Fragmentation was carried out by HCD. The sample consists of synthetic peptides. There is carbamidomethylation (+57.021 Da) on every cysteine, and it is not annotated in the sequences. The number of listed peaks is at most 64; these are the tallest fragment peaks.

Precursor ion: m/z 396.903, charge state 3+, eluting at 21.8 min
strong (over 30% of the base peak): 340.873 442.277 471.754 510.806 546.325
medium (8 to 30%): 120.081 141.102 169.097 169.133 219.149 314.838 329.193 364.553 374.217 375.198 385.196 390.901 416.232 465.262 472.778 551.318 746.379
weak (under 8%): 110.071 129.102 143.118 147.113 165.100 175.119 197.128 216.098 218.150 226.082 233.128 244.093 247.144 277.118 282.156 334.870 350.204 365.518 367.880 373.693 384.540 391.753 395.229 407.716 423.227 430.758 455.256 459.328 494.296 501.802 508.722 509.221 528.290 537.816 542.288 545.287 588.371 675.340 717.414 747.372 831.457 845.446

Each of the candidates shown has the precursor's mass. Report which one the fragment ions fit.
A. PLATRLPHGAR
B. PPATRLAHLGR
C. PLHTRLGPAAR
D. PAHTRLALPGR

D, that is, PAHTRLALPGR. The b and y ions that match come to 2 for A, 2 for B, 2 for C and 11 for D.

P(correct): 99%
What each peak is: 175.119 = y_1; 329.193 = y_3; 165.100 = y_3²⁺; 442.277 = y_4; 391.753 = y_7²⁺; 510.806 = y_9²⁺; 340.873 = y_9³⁺; 546.325 = y_10²⁺; 364.553 = y_10³⁺; 169.097 = b_2; 282.156 = b_5²⁺; 374.217 = b_7²⁺; 430.758 = b_8²⁺; 501.802 = y_9-H2O²⁺; 537.816 = y_10-NH3²⁺; 141.102 = a_2; 390.901 = parent-H2O³⁺; 110.071 = imm H